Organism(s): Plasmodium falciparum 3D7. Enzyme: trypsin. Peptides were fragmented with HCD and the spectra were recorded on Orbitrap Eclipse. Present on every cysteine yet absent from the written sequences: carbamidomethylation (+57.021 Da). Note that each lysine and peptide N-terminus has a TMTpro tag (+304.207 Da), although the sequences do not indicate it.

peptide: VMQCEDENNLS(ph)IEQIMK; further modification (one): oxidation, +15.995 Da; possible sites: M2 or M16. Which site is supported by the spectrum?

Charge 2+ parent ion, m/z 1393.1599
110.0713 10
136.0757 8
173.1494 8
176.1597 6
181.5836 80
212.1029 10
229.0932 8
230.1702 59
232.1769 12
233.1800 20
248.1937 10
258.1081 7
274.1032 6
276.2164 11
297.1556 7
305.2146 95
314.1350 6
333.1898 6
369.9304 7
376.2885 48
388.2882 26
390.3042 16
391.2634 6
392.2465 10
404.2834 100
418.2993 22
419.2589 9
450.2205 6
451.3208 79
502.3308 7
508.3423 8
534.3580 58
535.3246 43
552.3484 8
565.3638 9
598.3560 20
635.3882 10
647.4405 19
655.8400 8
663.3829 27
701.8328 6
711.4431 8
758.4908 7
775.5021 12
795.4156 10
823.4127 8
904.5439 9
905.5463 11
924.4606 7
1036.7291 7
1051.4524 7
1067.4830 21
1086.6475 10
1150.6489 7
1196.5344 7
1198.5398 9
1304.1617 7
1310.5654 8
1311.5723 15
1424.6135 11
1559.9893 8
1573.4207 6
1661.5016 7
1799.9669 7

VMQCEDENNLS(ph)IEQIM(ox)K, modified at M16. The fragment evidence, b2 at 535.3246, b3 at 663.3829 and b6 at 1067.4830, agrees with M16 but not with M2.

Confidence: 0.99
Marked peaks:
ion	m/z
b1	404.28
tag ion	305.21
y1	451.32
y2-CH4SO	534.36
a1	376.29
b2	535.32
b3	663.38
b6	1067.48
y2	598.36
y3-CH4SO	647.44
y4-CH4SO	775.50
b9	1424.61
a3	635.39
a4	795.42
y5-CH4SO	904.54
y3	711.44
b4	823.41
b8	1310.57
y7-H3PO4	1150.65
b7	1196.53